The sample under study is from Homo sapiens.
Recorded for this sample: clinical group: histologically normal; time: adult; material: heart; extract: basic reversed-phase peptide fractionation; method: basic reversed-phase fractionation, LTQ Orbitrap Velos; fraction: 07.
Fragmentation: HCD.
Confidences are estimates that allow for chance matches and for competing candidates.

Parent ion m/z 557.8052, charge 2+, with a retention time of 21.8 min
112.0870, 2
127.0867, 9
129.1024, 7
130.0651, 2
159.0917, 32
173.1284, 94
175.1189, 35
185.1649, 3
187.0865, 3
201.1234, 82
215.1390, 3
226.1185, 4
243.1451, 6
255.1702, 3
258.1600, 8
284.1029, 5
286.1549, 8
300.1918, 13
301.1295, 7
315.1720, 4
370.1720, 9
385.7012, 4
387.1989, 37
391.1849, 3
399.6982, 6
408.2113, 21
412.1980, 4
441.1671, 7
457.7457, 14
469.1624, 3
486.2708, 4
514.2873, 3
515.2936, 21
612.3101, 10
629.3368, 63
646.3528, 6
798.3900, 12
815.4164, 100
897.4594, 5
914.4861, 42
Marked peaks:
mz,ion
175.1189,y1 +R
387.1989,y3 +PD
515.2936,y4 +K
629.3368,y5 +N
315.1720,y5^2
815.4164,y6 +W
408.2113,y6^2
914.4861,y7 +V
457.7457,y7^2
514.2873,y8^2 +L
201.1234,b2 +SL
300.1918,b3 +V
486.2708,b4 +W
370.1720,y3-17
612.3101,y5-17
798.3900,y6-17
399.6982,y6-17^2
897.4594,y7-17
173.1284,a2
243.1451,int(NK)
258.1600,int(VW-28)
286.1549,int(VW)
301.1295,int(WN)
112.0870,Imm-R-17
159.0917,Imm-W
Assignment: SLVWNKPDR 99%
PTMs: none
Monoisotopic mass: 1113.5931 Da
Mass error: +2.5 ppm
Intensity explained: 91%
Cleavages seen: 7 of 8
Species: Homo sapiens
Measured neutral mass: 1113.596 Da